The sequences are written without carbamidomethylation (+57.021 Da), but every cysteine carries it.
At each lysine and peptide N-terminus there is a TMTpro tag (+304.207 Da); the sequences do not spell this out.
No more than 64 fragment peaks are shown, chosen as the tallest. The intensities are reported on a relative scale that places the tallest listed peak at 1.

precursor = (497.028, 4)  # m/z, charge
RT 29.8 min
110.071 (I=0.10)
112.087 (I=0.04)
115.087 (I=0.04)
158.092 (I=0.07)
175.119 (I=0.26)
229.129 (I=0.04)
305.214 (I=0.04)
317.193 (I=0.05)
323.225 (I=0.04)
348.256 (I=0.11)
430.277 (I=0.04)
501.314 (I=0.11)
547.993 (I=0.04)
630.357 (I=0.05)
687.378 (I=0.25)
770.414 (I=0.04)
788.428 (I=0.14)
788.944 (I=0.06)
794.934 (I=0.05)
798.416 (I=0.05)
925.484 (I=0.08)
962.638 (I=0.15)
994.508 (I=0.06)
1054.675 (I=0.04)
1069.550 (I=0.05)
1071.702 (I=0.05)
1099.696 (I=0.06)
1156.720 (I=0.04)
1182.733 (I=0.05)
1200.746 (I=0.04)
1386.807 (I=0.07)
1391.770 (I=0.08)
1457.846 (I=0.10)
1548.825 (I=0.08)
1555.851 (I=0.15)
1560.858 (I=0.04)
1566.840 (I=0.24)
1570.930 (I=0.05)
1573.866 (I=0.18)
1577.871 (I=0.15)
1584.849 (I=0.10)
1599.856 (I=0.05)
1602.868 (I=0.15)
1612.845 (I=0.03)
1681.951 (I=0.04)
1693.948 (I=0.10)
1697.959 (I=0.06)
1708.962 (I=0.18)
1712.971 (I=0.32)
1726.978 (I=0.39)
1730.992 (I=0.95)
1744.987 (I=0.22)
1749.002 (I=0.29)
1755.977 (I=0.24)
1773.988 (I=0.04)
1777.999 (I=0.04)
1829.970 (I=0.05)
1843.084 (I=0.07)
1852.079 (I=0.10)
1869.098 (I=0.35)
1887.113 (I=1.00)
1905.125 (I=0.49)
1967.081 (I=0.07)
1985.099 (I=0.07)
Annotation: y1 +R = 175.119 | y3 +AA = 317.193 | y4 +I = 430.277 | y5 +A = 501.314 | y6 +E = 630.357 | y7 +G = 687.378 | y8 +T = 788.428 | y9 +H = 925.484 | y1-NH3 = 158.092 | y2-NH3 = 229.129 | y8-H2O = 770.414 | y10-H3PO4 = 994.508 | b3-H3PO4 = 962.638 | b4-H3PO4 = 1099.696 | b5-H3PO4 = 1200.746 | b7-H3PO4 = 1386.807 | b8-H3PO4 = 1457.846 | b9-H3PO4 = 1570.930 | parent = 1985.099 | imm. H = 110.071 | imm. R-NH3 = 112.087 | intact tag = 305.214
Likeliest peptide: RKS(+79.97)HTGEAIAAR
Estimated confidence: near certain
Calculated mass: 1984.0865 Da
Explained intensity: 22%
Bond coverage: 8 of 11
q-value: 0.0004
From protein: Bcl2-like 13 (Bcl2l13, A0A8I6ABQ2)
Residues: 385-396
Order taken from the database: R1-S3

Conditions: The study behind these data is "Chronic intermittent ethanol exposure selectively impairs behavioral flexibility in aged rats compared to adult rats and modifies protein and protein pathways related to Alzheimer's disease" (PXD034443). Sample species: Rattus norvegicus. The sample: material: hippocampus; time: aged (70 weeks old at start); extract: phosphopeptide enrichment; tmt mix: ethanol gavage and water gavage rats; fraction: 4. Peptides were generated by digestion with trypsin. Recorded on Q Exactive HF.